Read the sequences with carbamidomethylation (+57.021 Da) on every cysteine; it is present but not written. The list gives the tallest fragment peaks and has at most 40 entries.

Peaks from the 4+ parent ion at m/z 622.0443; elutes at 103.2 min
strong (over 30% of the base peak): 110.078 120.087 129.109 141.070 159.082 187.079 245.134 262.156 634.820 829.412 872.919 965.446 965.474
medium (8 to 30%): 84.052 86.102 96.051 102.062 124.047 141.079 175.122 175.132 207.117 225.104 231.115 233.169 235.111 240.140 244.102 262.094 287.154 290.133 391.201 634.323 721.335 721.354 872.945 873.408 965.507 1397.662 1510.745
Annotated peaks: y1 175.122 | y2 262.156 | y3 391.201 | y6 634.323 | y7 721.354 | y9 965.474 | y11++ 634.820 | y12 1397.662 | y13 1510.745 | y14++ 829.412 | y15++ 872.945 | b2 187.079 | b3 244.102 | y2-NH3 245.134 | a2 159.082 | int. SF-CO 207.117 | int. HS 225.104 | int. SF 235.111
Hits:
1. GEGVM(+15.99)NHSFLEFRPFSGSVESR 0.99
Modifications: oxidation on M5
Molecular formula: C108H161N31O35S
Bonds covered: 13 of 21
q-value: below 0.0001
Taxon: Helicobacter pylori

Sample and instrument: Recorded for this sample: organism: Helicobacter pylori. The protein sample was treated with trypsin for digestion.